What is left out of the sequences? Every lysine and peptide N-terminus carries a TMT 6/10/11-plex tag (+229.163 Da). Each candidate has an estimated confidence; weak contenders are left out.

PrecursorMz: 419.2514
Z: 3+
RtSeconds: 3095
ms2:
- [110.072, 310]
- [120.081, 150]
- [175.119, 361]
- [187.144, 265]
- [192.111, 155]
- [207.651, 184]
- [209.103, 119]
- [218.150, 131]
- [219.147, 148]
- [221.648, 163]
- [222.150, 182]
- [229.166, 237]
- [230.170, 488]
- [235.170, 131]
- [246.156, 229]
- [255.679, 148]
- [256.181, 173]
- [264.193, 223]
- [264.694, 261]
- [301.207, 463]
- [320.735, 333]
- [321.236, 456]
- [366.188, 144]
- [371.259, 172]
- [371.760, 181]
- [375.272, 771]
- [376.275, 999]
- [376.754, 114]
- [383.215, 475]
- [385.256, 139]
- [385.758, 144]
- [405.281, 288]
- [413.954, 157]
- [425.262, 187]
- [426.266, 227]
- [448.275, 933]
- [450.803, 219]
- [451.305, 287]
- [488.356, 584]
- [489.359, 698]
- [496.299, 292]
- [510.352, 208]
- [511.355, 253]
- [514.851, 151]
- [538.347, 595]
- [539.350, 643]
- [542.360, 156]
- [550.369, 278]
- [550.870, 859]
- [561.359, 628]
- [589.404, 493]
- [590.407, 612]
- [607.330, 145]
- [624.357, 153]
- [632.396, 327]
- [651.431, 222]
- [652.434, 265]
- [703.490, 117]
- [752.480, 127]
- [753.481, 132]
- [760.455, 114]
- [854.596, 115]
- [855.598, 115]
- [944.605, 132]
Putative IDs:
#1 AFLAQIHAR	secure
Molecular formula: C55[13C]4H95N16[15N]O13 | Monoisotopic mass: 1254.7400 Da | Precursor mass error: -6.1 ppm | Intensity explained: 28% | Cleavages seen: 8 of 8 | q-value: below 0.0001 | Source protein: Dystrobrevin alpha (DTNA, A0A3Q2HM77) | Residues: 702-710 | Taxon: Equus caballus | Neutral mass: 1254.732 Da | Order taken from the database: none
What each peak is: 110.072: immonium H, 120.081: immonium F, 175.119: y1, 192.111: y3^2, 230.170: cleaved tag, 246.156: y2, 301.207: b1, 366.188: y3-17, 383.215: y3, 448.275: b2, 496.299: y4, 561.359: b3, 607.330: y5-17, 624.357: y5, 632.396: b4, 760.455: b5

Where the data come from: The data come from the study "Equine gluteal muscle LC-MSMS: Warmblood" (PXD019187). The sample is from Equus caballus. For digestion, trypsin was used. Source instrument: Q Exactive HF.